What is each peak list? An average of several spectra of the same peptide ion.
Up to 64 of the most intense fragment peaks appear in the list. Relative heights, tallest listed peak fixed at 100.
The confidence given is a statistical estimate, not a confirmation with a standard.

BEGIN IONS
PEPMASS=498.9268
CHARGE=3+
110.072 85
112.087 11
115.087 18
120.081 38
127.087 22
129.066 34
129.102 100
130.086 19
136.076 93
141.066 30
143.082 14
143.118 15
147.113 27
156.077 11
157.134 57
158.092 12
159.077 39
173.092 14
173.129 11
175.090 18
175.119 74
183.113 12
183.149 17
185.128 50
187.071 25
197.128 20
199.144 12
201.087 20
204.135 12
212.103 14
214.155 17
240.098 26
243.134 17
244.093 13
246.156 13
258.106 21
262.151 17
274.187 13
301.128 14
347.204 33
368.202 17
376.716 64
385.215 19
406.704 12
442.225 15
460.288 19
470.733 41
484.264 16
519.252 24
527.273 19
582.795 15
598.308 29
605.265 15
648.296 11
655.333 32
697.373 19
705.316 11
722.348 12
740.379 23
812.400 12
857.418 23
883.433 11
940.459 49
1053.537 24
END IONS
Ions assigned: 110.072 (immonium H) | 175.119 (y1) | 157.134 (a2) | 185.128 (b2) | 940.459 (y9) | 470.733 (y9(2+)) | 347.204 (y3) | 598.308 (y5) | 1053.537 (y10) | 697.373 (y6) | 527.273 (y10(2+)) | 484.264 (y4) | 442.225 (b4) | 582.795 (y11-17(2+)) | 244.093 (internal-GAD) | 158.092 (y1-17) | 812.400 (y7) | 406.704 (y7(2+)) | 112.087 (immonium R-17) | 883.433 (y8)
Proposed peptides:
* IAEQIGADVNHATR | 99%
Monoisotopic mass: 1493.7587 Da
Matched intensity: 36%
Source protein: Glycine--tRNA ligase beta subunit (glyS, P00961)
Location: 375-388
Organism: Escherichia coli

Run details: The biological source of the sample is Escherichia coli. Fragmentation was done with HCD.